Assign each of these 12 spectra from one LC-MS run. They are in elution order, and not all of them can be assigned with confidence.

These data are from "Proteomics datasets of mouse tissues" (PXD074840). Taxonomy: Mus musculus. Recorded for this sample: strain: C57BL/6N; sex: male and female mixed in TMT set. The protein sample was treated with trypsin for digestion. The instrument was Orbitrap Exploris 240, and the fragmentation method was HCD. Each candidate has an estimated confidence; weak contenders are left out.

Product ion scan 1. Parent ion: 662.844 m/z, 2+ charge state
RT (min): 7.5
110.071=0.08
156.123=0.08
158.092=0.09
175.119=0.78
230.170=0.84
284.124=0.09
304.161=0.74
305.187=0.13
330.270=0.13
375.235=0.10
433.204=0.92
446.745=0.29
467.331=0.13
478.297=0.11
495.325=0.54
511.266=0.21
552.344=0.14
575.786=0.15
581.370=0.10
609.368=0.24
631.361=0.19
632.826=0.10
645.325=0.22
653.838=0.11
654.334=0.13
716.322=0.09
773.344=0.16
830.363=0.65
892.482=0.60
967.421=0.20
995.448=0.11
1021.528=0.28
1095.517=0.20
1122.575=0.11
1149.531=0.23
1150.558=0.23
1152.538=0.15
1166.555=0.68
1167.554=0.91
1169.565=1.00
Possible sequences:
1) K(+229.16)HGGPADEER | weak
2) (+229.16)-KHGGPADEER | weak
These differ only in where the modification sits.
Protein's organism: Mus musculus; Observed mass: 1323.673 Da
Annotated peaks, assuming the first: y1 = 175.119 | y2 = 304.161 | y3 = 433.204 | y6 = 716.322 | y7 = 773.344 | y8 = 830.363 | y9 = 967.421 | b2 = 495.325 | b3 = 552.344 | b4 = 609.368 | b7 = 892.482 | b7^2 = 446.745 | b8 = 1021.528 | b8^2 = 511.266 | b9 = 1150.558 | b9^2 = 575.786 | y1-NH3 = 158.092 | b2-NH3 = 478.297 | a1 = 330.270 | a2 = 467.331 | a4 = 581.370 | a9 = 1122.575 | p-H2O^2 = 653.838 | p-NH3^2 = 654.334 | int. PAD = 284.124 | H immonium = 110.071 | intact tag = 230.170

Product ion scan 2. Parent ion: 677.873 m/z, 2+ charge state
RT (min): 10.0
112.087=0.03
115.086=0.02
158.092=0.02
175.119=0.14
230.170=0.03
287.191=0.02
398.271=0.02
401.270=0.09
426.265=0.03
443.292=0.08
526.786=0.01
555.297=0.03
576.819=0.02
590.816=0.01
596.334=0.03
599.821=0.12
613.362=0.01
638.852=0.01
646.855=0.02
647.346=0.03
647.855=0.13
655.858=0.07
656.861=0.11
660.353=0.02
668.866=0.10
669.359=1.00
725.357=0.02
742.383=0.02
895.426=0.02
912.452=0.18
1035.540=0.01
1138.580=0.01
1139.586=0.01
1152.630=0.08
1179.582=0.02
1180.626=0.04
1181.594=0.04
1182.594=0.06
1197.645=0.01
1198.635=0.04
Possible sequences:
1) (+229.16)-GRP(+15.99)GPP(+15.99)GTAGAR | moderate
Observed mass: 1353.731 Da
Annotated peaks: y1 = 175.119 | y8 = 742.383 | y10 = 912.452 | b1 = 287.191 | b2 = 443.292 | b4 = 613.362 | b9^2 = 526.786 | b10^2 = 555.297 | b11 = 1180.626 | b11^2 = 590.816 | y1-NH3 = 158.092 | y8-NH3 = 725.357 | y10-NH3 = 895.426 | b2-NH3 = 426.265 | b4-NH3 = 596.334 | b9-NH3 = 1035.540 | a11 = 1152.630 | p-H2O^2 = 668.866 | p-NH3^2 = 669.359 | R-NH3 immonium = 112.087 | intact tag = 230.170

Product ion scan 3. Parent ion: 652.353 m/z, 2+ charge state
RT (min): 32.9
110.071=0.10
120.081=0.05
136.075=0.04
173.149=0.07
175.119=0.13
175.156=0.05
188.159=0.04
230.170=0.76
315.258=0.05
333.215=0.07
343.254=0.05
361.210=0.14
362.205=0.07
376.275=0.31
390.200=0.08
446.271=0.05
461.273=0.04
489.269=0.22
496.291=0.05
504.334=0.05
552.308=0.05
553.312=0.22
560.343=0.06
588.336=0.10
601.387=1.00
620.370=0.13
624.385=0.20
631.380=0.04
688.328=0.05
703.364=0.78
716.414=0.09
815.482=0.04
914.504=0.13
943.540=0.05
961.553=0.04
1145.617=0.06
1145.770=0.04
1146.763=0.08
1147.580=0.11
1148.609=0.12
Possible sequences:
1) (+229.16)-C(+57.02)PSNLGTGLR | moderate
Observed mass: 1302.691 Da
Annotated peaks: y1 = 175.119 | y4 = 446.271 | y9 = 914.504 | b1 = 390.200 | b4 = 688.328 | a1 = 362.205 | intact tag = 230.170

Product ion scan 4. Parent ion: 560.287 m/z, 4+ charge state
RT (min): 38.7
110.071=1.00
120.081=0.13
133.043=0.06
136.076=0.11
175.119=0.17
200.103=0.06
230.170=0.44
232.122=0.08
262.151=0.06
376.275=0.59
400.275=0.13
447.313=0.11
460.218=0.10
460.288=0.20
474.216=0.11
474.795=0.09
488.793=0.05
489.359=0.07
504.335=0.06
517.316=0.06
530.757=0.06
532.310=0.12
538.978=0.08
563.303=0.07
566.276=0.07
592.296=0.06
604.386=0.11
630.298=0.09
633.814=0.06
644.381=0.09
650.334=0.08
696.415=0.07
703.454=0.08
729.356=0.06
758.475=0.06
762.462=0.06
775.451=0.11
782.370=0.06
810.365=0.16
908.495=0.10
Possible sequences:
1) (+229.16)-DFASC(+57.02)HLAQAPN(+0.98)HVVVSR | strong
Modified residues: a TMT 6/10/11-plex tag on the N-terminus, carbamidomethylation on C5 and deamidation on N12; Explained intensity: 55%; Bonds covered: 11 of 17; Observed mass: 2237.119 Da
Annotated peaks: y1 = 175.119 | y2 = 262.151 | y4 = 460.288 | y6 = 696.415 | y8 = 908.495 | b3 = 563.303 | b4 = 650.334 | b5 = 810.365 | b6^2 = 474.216 | b7^2 = 530.757 | b8^2 = 566.276 | a5 = 782.370 | int. AQ = 200.103 | H immonium = 110.071 | F immonium = 120.081 | C(cam) immonium = 133.043 | intact tag = 230.170

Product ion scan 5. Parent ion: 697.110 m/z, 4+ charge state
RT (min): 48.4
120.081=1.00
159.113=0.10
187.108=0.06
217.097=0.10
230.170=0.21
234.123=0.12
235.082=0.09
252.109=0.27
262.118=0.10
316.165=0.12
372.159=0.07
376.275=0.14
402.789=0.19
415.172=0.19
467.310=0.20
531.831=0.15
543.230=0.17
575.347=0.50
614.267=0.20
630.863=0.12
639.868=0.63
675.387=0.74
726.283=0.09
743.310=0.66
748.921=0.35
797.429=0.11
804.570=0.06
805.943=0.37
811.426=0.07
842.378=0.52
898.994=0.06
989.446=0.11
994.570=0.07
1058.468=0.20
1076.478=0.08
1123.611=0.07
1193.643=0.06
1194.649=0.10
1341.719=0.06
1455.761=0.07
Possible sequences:
1) NHYQAEVFSVNFAESEEAK(+229.16)K(+229.16) | very strong
Modified residues: a TMT 6/10/11-plex tag on K19 and a TMT 6/10/11-plex tag on K20; Explained intensity: 92%; Bonds covered: 17 of 19; Observed mass: 2784.411 Da
Annotated peaks: y1 = 376.275 | y3 = 804.570 | y3^2 = 402.789 | y4^2 = 467.310 | y5^2 = 531.831 | y6^2 = 575.347 | y7^2 = 639.868 | y8^2 = 675.387 | y9^2 = 748.921 | y10^2 = 805.943 | y12^2 = 898.994 | b2 = 252.109 | b3 = 415.172 | b4 = 543.230 | b5 = 614.267 | b6 = 743.310 | b6^2 = 372.159 | b7 = 842.378 | b8 = 989.446 | b9 = 1076.478 | y7-H2O^2 = 630.863 | y10-NH3^2 = 797.429 | b2-NH3 = 235.082 | b6-NH3 = 726.283 | b9-H2O = 1058.468 | int. SV-CO = 159.113 | int. SV = 187.108 | int. NF-CO = 234.123 | int. NF = 262.118 | F immonium = 120.081 | intact tag = 230.170

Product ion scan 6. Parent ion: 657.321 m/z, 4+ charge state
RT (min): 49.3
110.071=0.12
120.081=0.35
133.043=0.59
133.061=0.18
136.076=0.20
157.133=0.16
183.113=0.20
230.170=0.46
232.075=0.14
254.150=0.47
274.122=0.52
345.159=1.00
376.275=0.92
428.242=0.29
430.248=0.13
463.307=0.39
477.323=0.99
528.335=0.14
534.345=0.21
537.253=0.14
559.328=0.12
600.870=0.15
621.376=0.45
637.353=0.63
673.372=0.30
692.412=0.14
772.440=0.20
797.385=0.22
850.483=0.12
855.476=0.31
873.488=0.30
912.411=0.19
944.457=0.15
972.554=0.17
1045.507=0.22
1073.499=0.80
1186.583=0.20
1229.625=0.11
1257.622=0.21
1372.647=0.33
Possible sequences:
1) LC(+57.02)AIPNLRENYGELADC(+57.02)C(+57.02)TK(+229.16) | strong
Modified residues: carbamidomethylation on C2, carbamidomethylation on C17, carbamidomethylation on C18 and a TMT 6/10/11-plex tag on K20; Explained intensity: 44%; Bonds covered: 7 of 19; Protein's organism: Mus musculus; Observed mass: 2625.255 Da
Annotated peaks: y1 = 376.275 | y2 = 477.323 | y3 = 637.353 | y4 = 797.385 | y5 = 912.411 | b2 = 274.122 | b3 = 345.159 | C(cam) immonium = 133.043 | Y immonium = 136.076 | intact tag = 230.170

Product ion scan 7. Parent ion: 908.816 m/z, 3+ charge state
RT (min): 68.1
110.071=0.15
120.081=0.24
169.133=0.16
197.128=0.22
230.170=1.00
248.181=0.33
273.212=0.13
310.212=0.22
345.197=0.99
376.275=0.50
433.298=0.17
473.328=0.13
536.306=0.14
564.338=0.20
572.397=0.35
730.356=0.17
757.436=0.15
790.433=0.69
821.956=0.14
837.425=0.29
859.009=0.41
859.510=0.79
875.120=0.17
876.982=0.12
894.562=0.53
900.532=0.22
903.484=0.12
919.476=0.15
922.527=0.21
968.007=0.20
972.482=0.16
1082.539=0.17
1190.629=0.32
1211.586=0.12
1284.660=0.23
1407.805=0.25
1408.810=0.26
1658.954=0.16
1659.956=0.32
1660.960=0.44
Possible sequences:
1) (+229.16)-N(+0.98)AENAIEALK(+229.16)EYEPEMGK(+229.16) | very strong
Modified residues: a TMT 6/10/11-plex tag on the N-terminus, deamidation on N1, a TMT 6/10/11-plex tag on K10 and a TMT 6/10/11-plex tag on K18; Explained intensity: 46%; Bonds covered: 10 of 17; Observed mass: 2723.426 Da
Annotated peaks: y1 = 376.275 | y2 = 433.298 | y3 = 564.338 | y5 = 790.433 | y6 = 919.476 | y7 = 1082.539 | y8 = 1211.586 | y11^2 = 876.982 | y17^2 = 1190.629 | b1 = 345.197 | b5 = 730.356 | b7 = 972.482 | b10^2 = 757.436 | b11^2 = 821.956 | b12^2 = 903.484 | b13^2 = 968.007 | intact tag = 230.170

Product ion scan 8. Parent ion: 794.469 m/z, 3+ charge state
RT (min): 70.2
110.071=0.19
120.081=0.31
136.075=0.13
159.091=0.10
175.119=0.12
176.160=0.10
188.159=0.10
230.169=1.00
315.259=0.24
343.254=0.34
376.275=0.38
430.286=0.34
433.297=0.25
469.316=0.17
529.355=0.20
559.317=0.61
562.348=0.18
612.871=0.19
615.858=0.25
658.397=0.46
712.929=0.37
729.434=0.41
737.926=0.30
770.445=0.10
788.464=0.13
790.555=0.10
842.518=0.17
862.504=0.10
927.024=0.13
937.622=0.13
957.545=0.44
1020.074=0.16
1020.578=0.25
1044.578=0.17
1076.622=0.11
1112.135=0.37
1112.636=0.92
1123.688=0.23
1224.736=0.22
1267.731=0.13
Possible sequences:
1) (+229.16)-LSVEALN(+0.98)SLTGEFK(+229.16)GK(+229.16) | very strong
Modified residues: a TMT 6/10/11-plex tag on the N-terminus, deamidation on N7, a TMT 6/10/11-plex tag on K14 and a TMT 6/10/11-plex tag on K16; Explained intensity: 68%; Bonds covered: 14 of 15; Protein's organism: Mus musculus; Observed mass: 2380.385 Da
Annotated peaks: y1 = 376.275 | y2 = 433.297 | y3 = 790.555 | y4 = 937.622 | y4^2 = 469.316 | y6 = 1123.688 | y6^2 = 562.348 | y7 = 1224.736 | y7^2 = 612.871 | y9^2 = 712.929 | y10^2 = 770.445 | y12^2 = 862.504 | y13^2 = 927.024 | y15^2 = 1020.074 | b1 = 343.254 | b2 = 430.286 | b3 = 529.355 | b4 = 658.397 | b5 = 729.434 | b6 = 842.518 | b7 = 957.545 | b8 = 1044.578 | a1 = 315.259 | p-H2O^3 = 788.464 | F immonium = 120.081 | intact tag = 230.169 | y15^2+i = 1020.578

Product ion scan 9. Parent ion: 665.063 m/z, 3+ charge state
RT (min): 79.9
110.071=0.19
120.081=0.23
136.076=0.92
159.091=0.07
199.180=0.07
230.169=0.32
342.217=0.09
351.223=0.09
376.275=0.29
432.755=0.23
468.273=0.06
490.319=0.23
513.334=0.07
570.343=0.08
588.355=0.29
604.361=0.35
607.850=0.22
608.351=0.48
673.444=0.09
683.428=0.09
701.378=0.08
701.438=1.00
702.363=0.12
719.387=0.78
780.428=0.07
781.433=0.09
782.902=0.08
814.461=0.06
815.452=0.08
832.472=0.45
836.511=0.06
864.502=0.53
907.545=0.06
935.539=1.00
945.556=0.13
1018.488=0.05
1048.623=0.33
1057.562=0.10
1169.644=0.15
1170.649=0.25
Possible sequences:
1) (+229.16)-GLTSLYALILN(+0.98)NNK(+229.16) | very strong
Modified residues: a TMT 6/10/11-plex tag on the N-terminus, deamidation on N11 and a TMT 6/10/11-plex tag on K14; Explained intensity: 73%; Bonds covered: 10 of 13; Protein's organism: Mus musculus; Observed mass: 1992.167 Da
Annotated peaks: y1 = 376.275 | y2 = 490.319 | y3 = 604.361 | y4 = 719.387 | y5 = 832.472 | y6 = 945.556 | b4 = 588.355 | b5 = 701.438 | b6 = 864.502 | b7 = 935.539 | b8 = 1048.623 | y4-H2O = 701.378 | y4-NH3 = 702.363 | y5-NH3 = 815.452 | b4-H2O = 570.343 | b5-H2O = 683.428 | a5 = 673.444 | a6 = 836.511 | a7 = 907.545 | Y immonium = 136.076 | intact tag = 230.169

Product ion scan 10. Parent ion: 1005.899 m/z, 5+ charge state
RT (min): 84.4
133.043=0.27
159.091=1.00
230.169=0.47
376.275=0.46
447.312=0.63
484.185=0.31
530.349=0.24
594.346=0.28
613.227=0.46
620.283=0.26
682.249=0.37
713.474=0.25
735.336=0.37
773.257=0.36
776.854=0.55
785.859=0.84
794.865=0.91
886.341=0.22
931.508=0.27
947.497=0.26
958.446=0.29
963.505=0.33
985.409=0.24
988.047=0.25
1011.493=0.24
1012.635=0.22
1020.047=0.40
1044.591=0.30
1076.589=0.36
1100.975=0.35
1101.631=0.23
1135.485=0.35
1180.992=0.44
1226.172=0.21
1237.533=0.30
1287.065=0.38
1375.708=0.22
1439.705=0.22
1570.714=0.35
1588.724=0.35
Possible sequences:
1) (+229.16)-DYWTYHGSFTTPPC(+57.02)EEC(+57.02)IVWLLLK(+229.16)EPMTVSSDQM(+15.99)AK(+229.16) as its M+2 isotope | strong
Modified residues: a TMT 6/10/11-plex tag on the N-terminus, carbamidomethylation on C14, carbamidomethylation on C17, a TMT 6/10/11-plex tag on K24, oxidation on M34 and a TMT 6/10/11-plex tag on K36; Explained intensity: 85%; Bonds covered: 15 of 35; Protein's organism: Mus musculus; Observed mass: 5024.459 Da (M+2 peak)
Annotated peaks: y1 = 376.275 | y2 = 447.312 | y3 = 594.346 | y7 = 1011.493 | y11 = 1439.705 | y13^2 = 963.505 | y14^2 = 1020.047 | y15^2 = 1076.589 | y17^2 = 1226.172 | b5 = 958.446 | b8^2 = 620.283 | b11 = 1588.724 | b11^2 = 794.865 | b16^2 = 1100.975 | b17^2 = 1180.992 | b18^2 = 1237.533 | b19^2 = 1287.065 | y3-CH4SO = 530.349 | y7-CH4SO = 947.497 | y11-CH4SO = 1375.708 | y13-CH4SO^2 = 931.508 | y14-CH4SO^2 = 988.047 | y15-CH4SO^2 = 1044.591 | b10-H2O^2 = 735.336 | b11-H2O = 1570.714 | b11-H2O^2 = 785.859 | int. PPC(+57.02)E = 484.185 | int. PPC(+57.02)EE = 613.227 | int. LLK(+229.16)E = 713.474 | int. PPC(+57.02)EEC(+57.02) = 773.257 | C(cam) immonium = 133.043 | W immonium = 159.091 | intact tag = 230.169

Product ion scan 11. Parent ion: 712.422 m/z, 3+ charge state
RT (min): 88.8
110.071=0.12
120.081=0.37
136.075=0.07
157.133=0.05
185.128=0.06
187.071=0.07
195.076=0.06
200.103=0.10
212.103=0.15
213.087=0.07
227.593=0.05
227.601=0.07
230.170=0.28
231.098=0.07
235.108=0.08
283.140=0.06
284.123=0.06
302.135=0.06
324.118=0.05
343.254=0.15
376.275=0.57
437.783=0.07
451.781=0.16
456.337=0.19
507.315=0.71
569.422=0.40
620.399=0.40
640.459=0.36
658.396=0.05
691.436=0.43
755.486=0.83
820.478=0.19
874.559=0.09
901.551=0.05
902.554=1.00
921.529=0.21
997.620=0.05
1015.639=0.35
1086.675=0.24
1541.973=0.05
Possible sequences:
1) (+229.16)-ILLAN(+0.98)FLAQTEALMK(+229.16) | very strong
Modified residues: a TMT 6/10/11-plex tag on the N-terminus, deamidation on N5 and a TMT 6/10/11-plex tag on K15; Explained intensity: 87%; Bonds covered: 14 of 14; Observed mass: 2134.244 Da
Annotated peaks: y1 = 376.275 | y2 = 507.315 | y3 = 620.399 | y4 = 691.436 | y5 = 820.478 | y6 = 921.529 | b1 = 343.254 | b2 = 456.337 | b3 = 569.422 | b4 = 640.459 | b5 = 755.486 | b6 = 902.554 | b7 = 1015.639 | b8 = 1086.675 | b7-H2O = 997.620 | a6 = 874.559 | int. LA-CO = 157.133 | int. LA = 185.128 | int. AN(+0.98) = 187.071 | int. AQ = 200.103 | int. TE-H2O = 213.087 | int. TE = 231.098 | int. TEA-H2O = 284.123 | int. TEA = 302.135 | F immonium = 120.081 | intact tag = 230.170

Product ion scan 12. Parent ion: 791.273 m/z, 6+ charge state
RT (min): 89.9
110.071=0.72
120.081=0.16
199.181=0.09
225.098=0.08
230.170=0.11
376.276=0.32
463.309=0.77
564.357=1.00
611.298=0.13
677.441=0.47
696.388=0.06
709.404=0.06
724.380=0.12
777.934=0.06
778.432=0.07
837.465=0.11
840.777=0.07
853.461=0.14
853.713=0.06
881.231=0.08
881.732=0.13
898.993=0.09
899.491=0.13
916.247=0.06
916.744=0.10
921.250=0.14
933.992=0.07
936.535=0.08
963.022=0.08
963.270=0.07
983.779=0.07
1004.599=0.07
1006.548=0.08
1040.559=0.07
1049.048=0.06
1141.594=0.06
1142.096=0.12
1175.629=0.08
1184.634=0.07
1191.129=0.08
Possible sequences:
1) LLSHC(+57.02)LLVTLASHHPADFTPAVHASLDK(+229.16)FLASVSTVLTSK(+229.16) | weak
2) LLSHC(+57.02)LLVTLASHHPADFTPAVHASLDK(+229.16)FIASVSTVLTSK(+229.16) | weak
I/L variants: identical fragment masses.
Observed mass: 4741.594 Da
Annotated peaks, assuming the first: y1 = 376.276 | y2 = 463.309 | y3 = 564.357 | y4 = 677.441 | b5 = 611.298 | b6 = 724.380 | b7 = 837.465 | b8 = 936.535 | b21^2 = 1141.594 | b22^2 = 1191.129 | a2 = 199.181 | a6 = 696.388 | int. SH = 225.098 | H immonium = 110.071 | F immonium = 120.081 | intact tag = 230.170 | b21^2+i = 1142.096